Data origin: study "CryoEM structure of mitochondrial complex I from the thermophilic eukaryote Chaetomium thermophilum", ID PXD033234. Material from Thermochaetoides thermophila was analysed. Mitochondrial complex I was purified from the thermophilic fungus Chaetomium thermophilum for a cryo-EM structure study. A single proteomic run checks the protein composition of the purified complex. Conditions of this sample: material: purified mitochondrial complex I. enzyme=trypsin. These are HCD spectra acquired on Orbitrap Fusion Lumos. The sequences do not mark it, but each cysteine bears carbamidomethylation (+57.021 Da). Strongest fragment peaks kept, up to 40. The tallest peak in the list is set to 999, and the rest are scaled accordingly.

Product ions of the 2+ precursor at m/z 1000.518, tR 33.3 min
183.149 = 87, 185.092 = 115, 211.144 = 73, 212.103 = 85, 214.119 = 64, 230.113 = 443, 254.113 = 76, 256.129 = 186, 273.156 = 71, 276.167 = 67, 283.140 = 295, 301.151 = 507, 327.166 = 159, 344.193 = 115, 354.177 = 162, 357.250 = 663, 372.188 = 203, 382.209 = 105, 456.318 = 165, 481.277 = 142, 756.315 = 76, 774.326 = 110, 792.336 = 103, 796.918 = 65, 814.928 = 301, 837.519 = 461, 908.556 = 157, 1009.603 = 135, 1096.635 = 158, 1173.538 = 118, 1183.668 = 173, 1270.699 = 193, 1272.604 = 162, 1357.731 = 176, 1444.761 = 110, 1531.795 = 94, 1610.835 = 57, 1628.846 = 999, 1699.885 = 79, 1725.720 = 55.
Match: SAAAAPSSSSSSTAPANVVPIK (very strong)
PTMs: none
Elemental formula: C84H142N24O32
Monoisotopic mass: 1999.0222 Da
Share of listed intensity explained: 89%
Bond coverage: 14 of 21
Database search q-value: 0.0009
Protein match: Acetyl-CoA hydrolase (CTHT_0015140, G0S1X1)
Protein positions: 674-695
Measured neutral mass: 1999.021 Da
Residues whose order the peaks leave open: S1-A3, P15-V18, P20-K22
Annotated peaks:
357.250,y3 +PIK
456.318,y4 +V
837.519,y8
908.556,y9 +A
1009.603,y10 +T
1096.635,y11 +S
1183.668,y12 +S
1270.699,y13 +S
1357.731,y14 +S
1444.761,y15 +S
1531.795,y16 +S
1628.846,y17 +P
814.928,y17^2+
1699.885,y18 +A
230.113,b3 +SAA
301.151,b4 +A
372.188,b5 +A
1610.835,y17-H2O
212.103,b3-H2O
283.140,b4-H2O
354.177,b5-H2O
273.156,a4
344.193,a5
183.149,internal PI-CO
185.092,internal PS
211.144,internal PI
214.119,internal NV
256.129,internal APS
327.166,internal AAPS
382.209,internal PANV
481.277,internal PANVV